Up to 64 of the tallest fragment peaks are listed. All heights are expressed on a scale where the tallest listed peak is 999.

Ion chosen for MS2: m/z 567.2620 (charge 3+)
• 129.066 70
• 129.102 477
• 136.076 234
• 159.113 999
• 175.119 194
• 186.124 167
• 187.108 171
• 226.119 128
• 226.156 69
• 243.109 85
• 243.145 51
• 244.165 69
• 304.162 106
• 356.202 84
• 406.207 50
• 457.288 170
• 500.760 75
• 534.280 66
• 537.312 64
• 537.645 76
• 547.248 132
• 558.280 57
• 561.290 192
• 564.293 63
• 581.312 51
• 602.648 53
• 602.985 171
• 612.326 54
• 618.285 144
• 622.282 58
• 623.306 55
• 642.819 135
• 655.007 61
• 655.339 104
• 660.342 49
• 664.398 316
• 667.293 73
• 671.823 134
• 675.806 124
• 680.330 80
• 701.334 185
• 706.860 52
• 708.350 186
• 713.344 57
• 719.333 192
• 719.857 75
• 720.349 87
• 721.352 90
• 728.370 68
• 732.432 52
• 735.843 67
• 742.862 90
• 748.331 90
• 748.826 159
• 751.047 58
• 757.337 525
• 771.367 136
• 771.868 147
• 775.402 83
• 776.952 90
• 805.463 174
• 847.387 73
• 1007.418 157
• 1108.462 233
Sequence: SVYNKTC[Carbamidomethyl]QTANEER
Estimated confidence: 99%
Modifications: carbamidomethylation on C7 | Chemical formula: C68H110N22O27S | Monoisotopic mass: 1698.7631 Da | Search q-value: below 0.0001 | From protein: Coiled-coil domain-containing protein 40 (Ccdc40, Q8BI79) | Location: 421-434 | Species: Mus musculus | Order taken from the database: S1-V2, N4-K5, N11-E12
Matched peaks: 136.076 -> Imm-Y, 159.113 -> a2, 175.119 -> y1, 187.108 -> b2, 243.145 -> internal-NK, 304.162 -> y2, 406.207 -> internal-YNK, 547.248 -> y4, 618.285 -> y5, 667.293 -> y11-17^2, 675.806 -> y11^2, 719.333 -> y6, 748.331 -> y12-18^2, 748.826 -> y12-17^2, 757.337 -> y12^2, 847.387 -> y7, 1007.418 -> y8, 1108.462 -> y9

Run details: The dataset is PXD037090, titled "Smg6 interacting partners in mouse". Sample: Mus musculus. Conditions of this sample: material: chromatoid body from testis; genotype: control (Smg6 floxed, Ngn3-Cre negative); extract: DDX4 immunoprecipitation (chromatoid body isolation). Proteolysis: trypsin. Fragmentation was carried out by HCD, with LTQ Orbitrap Elite as the instrument.